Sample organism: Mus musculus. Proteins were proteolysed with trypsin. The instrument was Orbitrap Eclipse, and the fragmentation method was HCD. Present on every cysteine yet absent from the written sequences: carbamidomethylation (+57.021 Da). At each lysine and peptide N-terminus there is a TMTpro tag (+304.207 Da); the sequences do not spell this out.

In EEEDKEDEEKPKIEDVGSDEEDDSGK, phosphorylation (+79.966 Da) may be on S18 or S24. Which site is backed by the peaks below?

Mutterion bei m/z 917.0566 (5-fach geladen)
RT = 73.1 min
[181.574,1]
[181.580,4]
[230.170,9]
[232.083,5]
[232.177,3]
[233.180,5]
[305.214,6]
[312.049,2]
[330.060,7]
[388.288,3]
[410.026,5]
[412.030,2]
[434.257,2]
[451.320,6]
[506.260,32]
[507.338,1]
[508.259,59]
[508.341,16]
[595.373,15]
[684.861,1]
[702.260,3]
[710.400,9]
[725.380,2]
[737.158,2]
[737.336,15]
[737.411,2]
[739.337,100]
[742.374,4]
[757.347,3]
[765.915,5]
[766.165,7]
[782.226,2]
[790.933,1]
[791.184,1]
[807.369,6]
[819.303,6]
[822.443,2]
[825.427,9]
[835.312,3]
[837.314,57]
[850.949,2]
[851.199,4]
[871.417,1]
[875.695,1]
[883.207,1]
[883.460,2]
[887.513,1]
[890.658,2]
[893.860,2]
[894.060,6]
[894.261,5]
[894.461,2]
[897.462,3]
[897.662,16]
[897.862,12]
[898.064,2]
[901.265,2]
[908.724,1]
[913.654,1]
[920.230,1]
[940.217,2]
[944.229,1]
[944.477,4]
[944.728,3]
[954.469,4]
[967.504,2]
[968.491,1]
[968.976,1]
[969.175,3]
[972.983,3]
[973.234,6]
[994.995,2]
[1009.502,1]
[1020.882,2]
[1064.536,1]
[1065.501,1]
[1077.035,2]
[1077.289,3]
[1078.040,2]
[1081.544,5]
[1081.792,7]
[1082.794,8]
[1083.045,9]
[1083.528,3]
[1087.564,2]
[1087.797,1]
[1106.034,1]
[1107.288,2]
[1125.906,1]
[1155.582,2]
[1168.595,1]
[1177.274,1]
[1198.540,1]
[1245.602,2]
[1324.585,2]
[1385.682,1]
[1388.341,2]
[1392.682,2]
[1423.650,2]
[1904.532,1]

The modification sits at S18, so the peptide is EEEDKEDEEKPKIEDVGS[Phospho]DEEDDSGK. Supporting ion data: y3 at 595.373, y4 at 710.400 and y5 at 825.427. Fit: S18, not S24.

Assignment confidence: confident
Fragment matches: 305.214 = tag ion | 434.257 = b1 | 451.320 = y1 | 508.341 = y2 | 595.373 = y3 | 684.861 = b6^2 | 710.400 = y4 | 725.380 = b10^3 | 742.374 = b7^2 | 807.369 = b4 | 825.427 = y5 | 871.417 = b9^2 | 897.462 = parent-98^5 | 897.662 = parent-98^5 iso1 | 897.862 = parent-98^5 iso2 | 898.064 = parent-98^5 iso3 | 913.654 = parent-17^5 | 954.469 = y6 | 1020.882 = b15^3 | 1065.501 = y7-18 | 1087.564 = b10^2 | 1155.582 = y16-98^2 | 1198.540 = y8 | 1324.585 = y10-98 | 1423.650 = y11-98